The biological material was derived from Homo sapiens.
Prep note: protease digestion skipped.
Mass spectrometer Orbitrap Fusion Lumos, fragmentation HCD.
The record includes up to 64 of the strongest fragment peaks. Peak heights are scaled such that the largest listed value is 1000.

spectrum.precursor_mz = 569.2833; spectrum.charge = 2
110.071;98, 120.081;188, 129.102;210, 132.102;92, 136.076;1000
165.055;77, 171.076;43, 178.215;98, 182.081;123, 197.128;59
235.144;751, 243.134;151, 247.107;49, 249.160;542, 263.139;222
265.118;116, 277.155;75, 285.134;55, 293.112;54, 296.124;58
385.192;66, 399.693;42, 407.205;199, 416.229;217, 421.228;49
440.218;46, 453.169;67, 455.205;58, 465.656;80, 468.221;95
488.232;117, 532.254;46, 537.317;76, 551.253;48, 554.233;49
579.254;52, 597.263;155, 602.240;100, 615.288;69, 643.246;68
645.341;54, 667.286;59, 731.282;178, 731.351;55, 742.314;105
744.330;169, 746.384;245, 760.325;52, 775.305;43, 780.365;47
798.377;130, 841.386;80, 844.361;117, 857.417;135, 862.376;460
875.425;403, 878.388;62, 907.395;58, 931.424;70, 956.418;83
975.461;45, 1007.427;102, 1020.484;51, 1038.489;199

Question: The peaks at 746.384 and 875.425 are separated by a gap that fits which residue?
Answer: The two peaks differ by 129.041; this matches glutamate (E), residue mass 129.043.

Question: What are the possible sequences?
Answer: VYETTQHFI, 99%

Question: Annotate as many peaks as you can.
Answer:
110.071 immonium H
120.081 immonium F
132.102 y1
136.076 immonium Y
235.144 a2
263.139 b2
265.118 YE-CO internal
285.134 HF internal
293.112 YE internal
416.229 y3
468.221 TTQH internal
645.341 y5
746.384 y6
841.386 b7-H2O
857.417 y7-H2O
875.425 y7
1020.484 y8-H2O
1038.489 y8

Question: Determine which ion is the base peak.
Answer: What appears at m/z 136.076 is immonium Y, namely the immonium ion of tyrosine.